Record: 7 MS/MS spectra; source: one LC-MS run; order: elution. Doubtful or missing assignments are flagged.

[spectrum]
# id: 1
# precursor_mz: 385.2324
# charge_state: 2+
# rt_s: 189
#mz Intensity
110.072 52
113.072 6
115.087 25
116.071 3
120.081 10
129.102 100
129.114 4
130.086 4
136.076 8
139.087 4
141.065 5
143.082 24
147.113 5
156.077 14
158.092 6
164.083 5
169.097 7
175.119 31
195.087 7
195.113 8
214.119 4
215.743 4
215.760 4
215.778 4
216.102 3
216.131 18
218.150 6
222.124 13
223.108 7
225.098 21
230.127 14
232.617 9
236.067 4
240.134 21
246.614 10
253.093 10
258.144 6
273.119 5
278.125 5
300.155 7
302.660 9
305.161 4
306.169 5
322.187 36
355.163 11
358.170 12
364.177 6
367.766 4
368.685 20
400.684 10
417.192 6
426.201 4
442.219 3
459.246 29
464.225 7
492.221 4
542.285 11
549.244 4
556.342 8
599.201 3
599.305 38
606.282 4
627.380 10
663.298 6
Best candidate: unidentified

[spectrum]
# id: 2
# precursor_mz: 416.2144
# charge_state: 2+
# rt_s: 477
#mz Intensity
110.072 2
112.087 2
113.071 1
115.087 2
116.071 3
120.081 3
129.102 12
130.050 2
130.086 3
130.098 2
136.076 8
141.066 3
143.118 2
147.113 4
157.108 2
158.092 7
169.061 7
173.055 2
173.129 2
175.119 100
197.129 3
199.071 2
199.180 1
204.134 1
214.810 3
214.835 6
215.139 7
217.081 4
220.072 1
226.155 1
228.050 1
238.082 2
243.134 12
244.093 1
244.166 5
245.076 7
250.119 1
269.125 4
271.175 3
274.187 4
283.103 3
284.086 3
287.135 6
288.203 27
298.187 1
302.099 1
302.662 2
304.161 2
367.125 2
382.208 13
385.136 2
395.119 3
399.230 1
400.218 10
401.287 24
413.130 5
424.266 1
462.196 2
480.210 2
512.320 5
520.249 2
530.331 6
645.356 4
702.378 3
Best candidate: ADDEILR [85%]
Calculated mass: 830.4134 Da
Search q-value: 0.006
Organism: Brachypodium distachyon
Order not fixed by the main ion series: A1-D2
Fragment matches: y1 (175.119); y2 (288.203); y3 (401.287); y4 (530.331); y5 (645.356); b3 (302.099); y1-H2O (157.108); y1-NH3 (158.092); y2-NH3 (271.175); y4-H2O (512.320); b2-H2O (169.061); b3-H2O (284.086); b4-H2O (413.130); EI-CO internal (215.139); DE-CO internal (217.081); EI internal (243.134); DE internal (245.076); immonium R-NH3 (112.087)

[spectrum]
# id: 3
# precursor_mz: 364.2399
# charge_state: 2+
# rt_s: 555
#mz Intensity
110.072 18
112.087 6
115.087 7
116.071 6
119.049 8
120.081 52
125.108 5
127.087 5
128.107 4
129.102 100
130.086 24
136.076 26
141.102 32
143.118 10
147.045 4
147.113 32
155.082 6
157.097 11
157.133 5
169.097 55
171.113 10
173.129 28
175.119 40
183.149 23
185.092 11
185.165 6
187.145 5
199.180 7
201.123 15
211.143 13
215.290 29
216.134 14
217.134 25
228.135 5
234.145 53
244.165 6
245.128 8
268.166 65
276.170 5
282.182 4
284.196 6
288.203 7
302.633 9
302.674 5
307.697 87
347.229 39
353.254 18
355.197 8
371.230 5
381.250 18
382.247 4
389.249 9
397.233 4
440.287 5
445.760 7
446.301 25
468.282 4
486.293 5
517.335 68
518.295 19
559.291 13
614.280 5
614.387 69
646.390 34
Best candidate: LPAVISK [95%]
Calculated mass: 726.4640 Da
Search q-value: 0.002
Order not fixed by the main ion series: none
Fragment matches: y1 (147.113); y2 (234.145); y3 (347.229); y4 (446.301); y5 (517.335); y6 (614.387); y6(2+) (307.697); b2 (211.143); b3 (282.182); b4 (381.250); y1-H2O (129.102); y1-NH3 (130.086); y2-H2O (216.134); a2 (183.149); a4 (353.254); PAV internal (268.166); AVI internal (284.196); AVIS internal (371.230); PAVIS internal (468.282)

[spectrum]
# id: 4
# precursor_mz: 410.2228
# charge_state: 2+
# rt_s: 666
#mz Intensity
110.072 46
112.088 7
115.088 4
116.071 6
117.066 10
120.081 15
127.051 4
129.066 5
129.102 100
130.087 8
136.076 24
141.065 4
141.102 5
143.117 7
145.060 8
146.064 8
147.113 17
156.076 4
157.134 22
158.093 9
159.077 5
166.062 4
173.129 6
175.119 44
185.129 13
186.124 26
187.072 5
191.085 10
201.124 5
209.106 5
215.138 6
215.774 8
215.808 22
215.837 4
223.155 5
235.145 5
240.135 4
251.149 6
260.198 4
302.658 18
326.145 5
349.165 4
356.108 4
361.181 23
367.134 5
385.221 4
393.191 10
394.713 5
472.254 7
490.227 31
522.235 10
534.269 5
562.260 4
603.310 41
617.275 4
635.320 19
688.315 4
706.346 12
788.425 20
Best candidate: LALESMR [90%]
Calculated mass: 818.4320 Da
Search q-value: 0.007
Order not fixed by the main ion series: L1-A2, S5-M6
Fragment matches: y1 (175.119); y3 (393.191); y4 (522.235); y5 (635.320); b2 (185.129); y1-NH3 (158.093); a2 (157.134); immonium R-NH3 (112.088)

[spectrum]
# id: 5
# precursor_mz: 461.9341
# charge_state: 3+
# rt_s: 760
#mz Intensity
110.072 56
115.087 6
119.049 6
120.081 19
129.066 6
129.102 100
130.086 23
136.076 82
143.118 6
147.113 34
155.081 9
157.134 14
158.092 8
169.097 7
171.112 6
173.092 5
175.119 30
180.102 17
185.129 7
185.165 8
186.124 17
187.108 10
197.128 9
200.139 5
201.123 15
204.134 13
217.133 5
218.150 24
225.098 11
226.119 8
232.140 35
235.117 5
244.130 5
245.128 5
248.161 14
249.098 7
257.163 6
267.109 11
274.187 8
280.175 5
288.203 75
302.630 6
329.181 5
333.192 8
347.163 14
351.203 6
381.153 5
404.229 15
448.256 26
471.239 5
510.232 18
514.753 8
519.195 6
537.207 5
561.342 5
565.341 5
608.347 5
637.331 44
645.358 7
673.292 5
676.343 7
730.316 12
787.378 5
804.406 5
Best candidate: none found

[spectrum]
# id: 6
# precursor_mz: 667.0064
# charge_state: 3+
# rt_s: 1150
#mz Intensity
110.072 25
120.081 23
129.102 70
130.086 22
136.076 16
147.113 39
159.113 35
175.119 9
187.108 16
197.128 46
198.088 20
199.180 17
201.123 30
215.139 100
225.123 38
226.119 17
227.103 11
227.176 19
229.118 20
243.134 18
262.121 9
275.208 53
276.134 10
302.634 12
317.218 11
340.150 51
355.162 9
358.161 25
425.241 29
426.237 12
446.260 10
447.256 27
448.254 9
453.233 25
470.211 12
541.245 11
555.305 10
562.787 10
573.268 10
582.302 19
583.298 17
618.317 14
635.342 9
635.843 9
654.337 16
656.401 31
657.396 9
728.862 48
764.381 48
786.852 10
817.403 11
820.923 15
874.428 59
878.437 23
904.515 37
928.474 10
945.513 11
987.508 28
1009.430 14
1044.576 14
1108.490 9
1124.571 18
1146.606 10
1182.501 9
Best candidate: unidentified

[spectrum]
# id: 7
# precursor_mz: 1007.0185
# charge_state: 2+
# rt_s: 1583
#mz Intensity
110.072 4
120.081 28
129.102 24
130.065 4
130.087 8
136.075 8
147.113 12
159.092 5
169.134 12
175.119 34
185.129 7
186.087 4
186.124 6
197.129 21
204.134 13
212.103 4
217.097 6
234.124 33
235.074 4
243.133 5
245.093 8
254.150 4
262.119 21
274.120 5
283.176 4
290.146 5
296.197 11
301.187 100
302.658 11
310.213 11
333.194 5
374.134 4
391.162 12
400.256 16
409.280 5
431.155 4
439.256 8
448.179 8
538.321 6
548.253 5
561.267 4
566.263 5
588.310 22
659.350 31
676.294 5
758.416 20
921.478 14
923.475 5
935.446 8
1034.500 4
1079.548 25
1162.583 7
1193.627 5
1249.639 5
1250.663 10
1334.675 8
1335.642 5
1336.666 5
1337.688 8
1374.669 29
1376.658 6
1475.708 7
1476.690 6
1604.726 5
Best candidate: IAFSM[Oxidation]ITDAENSGFIVPGK [90%]
Calculated mass: 2011.9925 Da
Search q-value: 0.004
Organism: Brachypodium distachyon
Order not fixed by the main ion series: I1-A2, F3-M5, I6-I15
Fragment matches: y1 (147.113); y2 (204.134); y3 (301.187); y4 (400.256); b2 (185.129); b5 (566.263); y1-H2O (129.102); y1-NH3 (130.087); y2-H2O (186.124); y3-H2O (283.176); b5-H2O (548.253); VPG internal (254.150); IVP internal (310.213); immonium F (120.081)

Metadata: Origin (species): Brachypodium distachyon. Conditions of this sample: material: leaf; health: healthy; extract: co-immunoprecipitation eluate, in-gel trypsin digest. The protease here was trypsin. Precursors were fragmented using HCD; instrument: Q Exactive HF.